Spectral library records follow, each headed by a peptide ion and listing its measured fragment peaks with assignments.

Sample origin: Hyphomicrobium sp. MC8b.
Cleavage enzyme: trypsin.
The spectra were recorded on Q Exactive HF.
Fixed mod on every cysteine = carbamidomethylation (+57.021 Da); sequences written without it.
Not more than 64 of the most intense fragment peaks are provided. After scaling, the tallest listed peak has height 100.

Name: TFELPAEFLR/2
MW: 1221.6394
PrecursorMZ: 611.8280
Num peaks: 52
86.097 13 imm. L/I
101.072 7
102.055 2 imm. E
104.053 4
112.087 1 imm. R-NH3
120.081 16 imm. F
129.102 1
130.065 4
141.102 3 internal PA-CO
158.094 4 y1-NH3
169.098 6 internal PA
171.149 5
175.119 15 y1
176.107 4
177.103 5
197.128 3
199.144 3
201.087 3 internal AE
203.119 3
215.138 4 internal EL-CO
221.129 100 a2
231.113 2 b2-H2O
233.164 1
243.134 1 internal EL
246.156 14
249.123 48 b2
271.176 3 y2-NH3
277.120 7 internal FE
288.204 3 y2
298.140 8 internal PAE
360.154 3 b3-H2O
366.705 5 y6²⁺
378.165 15 b3
417.212 2
418.246 1 y3-NH3
435.272 10 y3
445.207 6 internal PAEF
530.299 2
533.266 5
558.291 3 internal PAEFL
564.312 4 y4
635.354 6 y5
648.292 4
715.377 6 y6-NH3
719.338 7
720.328 1
732.405 74 y6
832.429 1
845.490 16 y7
956.520 4 y8-H2O
974.325 1
974.532 22 y8
Confidence in the match: 99%

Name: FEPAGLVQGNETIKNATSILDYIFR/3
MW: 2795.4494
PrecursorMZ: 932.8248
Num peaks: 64
226.118 78 internal PAG
228.134 8 internal VQ
231.097 8 internal ET
242.150 11 internal AGL
243.147 8 internal KN
249.123 73 a2
277.118 37 b2
311.207 68
322.185 12 y2
337.149 12
339.202 72 internal PAGL
384.152 8
410.276 17
422.240 8
435.272 10 y3
438.271 30 internal PAGLV
450.235 12
495.183 10
497.234 7
513.197 8
566.329 14 internal PAGLVQ
598.334 100 y4
608.267 7
614.390 12
625.296 7
713.357 27 y5
720.896 9 y12²⁺
786.395 8
826.445 46 y6
866.432 7
868.420 6
939.529 21 y7
949.490 15
950.480 10
967.483 13
969.498 7 y17-NH3²⁺
978.014 14 y17²⁺
1025.031 9
1025.517 6
1026.563 56 y8
1033.047 9 y18-H2O²⁺
1033.535 33
1042.053 9 y18²⁺
1062.559 7
1063.543 7
1080.571 10
1091.581 22 y19²⁺
1127.608 74 y9
1168.115 9 y21-NH3²⁺
1176.647 15
1177.125 23
1198.646 66 y10
1208.629 6
1212.157 10 y22²⁺
1252.161 7 y23-NH3²⁺
1260.680 15 y23²⁺
1295.671 14 y11-NH3
1312.688 98 y11
1423.776 8
1440.783 62 y12
1553.871 19 y13
1654.909 20 y14
1783.949 7 y15
1955.034 16 y17
Confidence in the match: 99%

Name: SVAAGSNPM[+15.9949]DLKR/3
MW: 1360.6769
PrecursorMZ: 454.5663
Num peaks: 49
101.071 2 internal AG-CO
110.071 8
112.087 1 imm. R-NH3
114.092 10
115.087 12 internal AA-CO
120.081 11
129.066 2 internal AG
129.102 7
130.087 4
141.066 2
143.081 12 internal AA
145.061 1 internal GS
147.113 1
159.113 100 a2
175.119 16 y1
177.103 1
181.097 2
184.071 1 internal SN-H2O
187.108 21 b2
195.087 5
200.102 6 internal AAG
202.083 4 internal SN
213.966 2
240.133 2 b3-H2O
245.095 1 internal PM[+15.9949]
258.144 9 b3
259.103 1 internal GSN
290.163 1
303.213 2 y2
308.170 2
356.165 1
356.209 10 y6-CH4SO²⁺
382.201 1
388.210 13 y6²⁺
404.719 1
416.297 9 y3
531.324 6 y4
532.282 2
534.269 2
614.356 2
633.330 6
678.358 1 y5
684.383 2
711.412 29 y6-CH4SO
775.414 17 y6
825.455 5 y7-CH4SO
889.466 1 y7
969.513 8 y9-CH4SO
1033.519 1 y9
Confidence in the match: 99%

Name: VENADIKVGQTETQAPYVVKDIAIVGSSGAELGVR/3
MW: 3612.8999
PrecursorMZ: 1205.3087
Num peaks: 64
261.123 15 internal PY
301.114 9 internal NAD
331.209 4 y3
332.157 4
343.161 10 b3
360.191 19 internal PYV
414.199 9 b4
428.250 5 internal ADIK
444.293 16 y4
459.261 7 internal PYVV
512.198 5 b5-NH3
527.318 5
529.225 25 b5
541.334 6
543.240 4
614.313 5 a6
625.282 9 b6-NH3
640.407 7
642.308 14 b6
643.328 8
701.396 9 y7
702.386 7 internal PYVVKD
770.398 6 b7
788.426 11 y8
851.463 10 b8-H2O
869.474 25 b8
872.444 5
875.459 18 y9
886.504 9
887.518 5
915.473 5
926.486 7 b9
932.479 100 y10
943.487 14
999.583 9
1015.574 8 y20²⁺
1031.549 91 y11
1056.566 7
1098.651 5
1143.592 7 b21²⁺
1144.630 65 y12
1215.670 59 y13
1236.144 4
1328.756 40 y14
1373.230 17 y27²⁺
1373.714 20
1417.692 4
1422.754 8 y28²⁺
1423.250 18 y28²⁺ 13C
1443.782 56 y15
1486.783 11
1513.748 8 b14
1566.771 5 b15-H2O
1571.876 37 y16
1584.787 20 b15
1670.947 26 y17
1770.004 6 y18
1770.977 6
1944.012 6
2030.136 25 y20
2032.103 11
2043.066 7
2044.025 7
2101.134 5
Confidence in the match: 99%